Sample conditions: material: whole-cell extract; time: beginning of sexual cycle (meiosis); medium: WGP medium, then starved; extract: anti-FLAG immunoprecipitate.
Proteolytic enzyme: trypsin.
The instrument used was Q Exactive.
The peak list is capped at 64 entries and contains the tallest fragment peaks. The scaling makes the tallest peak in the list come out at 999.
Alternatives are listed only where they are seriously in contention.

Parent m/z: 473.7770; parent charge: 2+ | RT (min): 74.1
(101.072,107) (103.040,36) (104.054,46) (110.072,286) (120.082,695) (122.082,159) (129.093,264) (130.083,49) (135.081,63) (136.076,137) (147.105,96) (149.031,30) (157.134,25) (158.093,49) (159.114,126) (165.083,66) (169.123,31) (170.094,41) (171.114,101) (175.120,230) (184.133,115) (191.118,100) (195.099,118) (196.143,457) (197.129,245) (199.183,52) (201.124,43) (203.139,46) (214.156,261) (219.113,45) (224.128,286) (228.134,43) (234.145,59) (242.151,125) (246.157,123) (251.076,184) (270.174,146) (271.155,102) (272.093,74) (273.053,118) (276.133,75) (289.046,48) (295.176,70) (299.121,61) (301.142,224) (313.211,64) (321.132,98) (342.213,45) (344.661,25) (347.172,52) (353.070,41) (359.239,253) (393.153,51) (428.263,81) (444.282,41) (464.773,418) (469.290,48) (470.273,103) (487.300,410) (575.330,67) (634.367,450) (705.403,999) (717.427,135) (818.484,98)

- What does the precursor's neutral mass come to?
  Take the m/z, subtract 1.00728, multiply what remains by 2, and you get 945.539 Da.

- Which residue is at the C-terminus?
  R, that is, arginine.

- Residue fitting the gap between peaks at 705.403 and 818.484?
  Gap 113.081: leucine or isoleucine (L/I), residue mass 113.084.

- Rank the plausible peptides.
  QLAFQLAR
Confidence: confident

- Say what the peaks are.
  y6 = 705.403 | imm F = 120.082 | y5 = 634.367 | prec-H2O²⁺ = 464.773 | y4 = 487.300 | a2 = 214.156 | y3 = 359.239 | y1 = 175.120 | b2 = 242.151 | y2 = 246.157 | a1 = 101.072 | y4-NH3 = 470.273 | AF-CO internal = 191.118 | y7 = 818.484 | FQ internal = 276.133 | b3-H2O = 295.176 | AFQ internal = 347.172 | y1-NH3 = 158.093 | y4-H2O = 469.290 | y3-NH3 = 342.213 | AF internal = 219.113

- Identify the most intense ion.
  At m/z 705.403 the ion is y6, which denotes the last 6 residues (AFQLAR), charge 1+.

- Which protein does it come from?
  Uncharacterized protein (GSPATT00025361001, A0EBG0), residues 277 to 284 (other genes whose proteins hold it: 1).

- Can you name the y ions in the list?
  y1, y2, y3, y4, y5, y6 and y7.